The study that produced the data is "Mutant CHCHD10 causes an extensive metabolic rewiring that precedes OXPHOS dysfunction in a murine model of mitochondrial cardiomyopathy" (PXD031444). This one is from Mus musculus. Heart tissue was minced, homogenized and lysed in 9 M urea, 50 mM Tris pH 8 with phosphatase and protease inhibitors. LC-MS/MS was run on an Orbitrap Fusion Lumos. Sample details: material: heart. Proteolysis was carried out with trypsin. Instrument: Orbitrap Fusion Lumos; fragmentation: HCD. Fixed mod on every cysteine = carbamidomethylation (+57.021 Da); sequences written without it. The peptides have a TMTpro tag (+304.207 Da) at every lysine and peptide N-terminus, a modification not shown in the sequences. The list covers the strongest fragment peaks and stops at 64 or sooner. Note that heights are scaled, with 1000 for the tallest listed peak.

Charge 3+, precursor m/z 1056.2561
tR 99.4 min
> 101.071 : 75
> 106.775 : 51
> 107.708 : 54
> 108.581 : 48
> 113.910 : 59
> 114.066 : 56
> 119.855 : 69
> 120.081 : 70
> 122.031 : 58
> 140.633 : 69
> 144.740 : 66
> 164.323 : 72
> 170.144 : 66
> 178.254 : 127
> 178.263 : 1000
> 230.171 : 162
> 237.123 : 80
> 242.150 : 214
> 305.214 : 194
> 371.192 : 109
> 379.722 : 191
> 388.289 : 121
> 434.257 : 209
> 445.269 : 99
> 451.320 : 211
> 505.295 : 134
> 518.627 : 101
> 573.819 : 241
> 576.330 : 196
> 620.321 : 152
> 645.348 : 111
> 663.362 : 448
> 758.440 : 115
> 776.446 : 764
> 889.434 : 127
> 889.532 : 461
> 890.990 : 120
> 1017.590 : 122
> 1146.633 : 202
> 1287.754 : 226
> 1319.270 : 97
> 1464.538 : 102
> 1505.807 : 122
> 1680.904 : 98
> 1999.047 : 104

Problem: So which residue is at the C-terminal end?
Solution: K (lysine).

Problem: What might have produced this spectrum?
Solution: EAASILQELQVETYGSMEKK
Confidence: very strong, 99%

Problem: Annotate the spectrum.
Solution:
776.446: b5
889.532: b6
663.362: b4
1287.754: y6
242.150: internal LQ
451.320: y1
434.257: b1
1146.633: b8
576.330: b3
305.214: intact tag
505.295: b2
1017.590: b7
758.440: b5-H2O
645.348: b4-H2O
371.192: internal LQE
1680.904: y9
101.071: imm(Q)

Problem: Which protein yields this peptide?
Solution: 26S proteasome non-ATPase regulatory subunit 12 (Psmd12, Q9D8W5), residues 161 to 180.

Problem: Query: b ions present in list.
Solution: b1, b2, b3, b4, b5, b6, b7 and b8.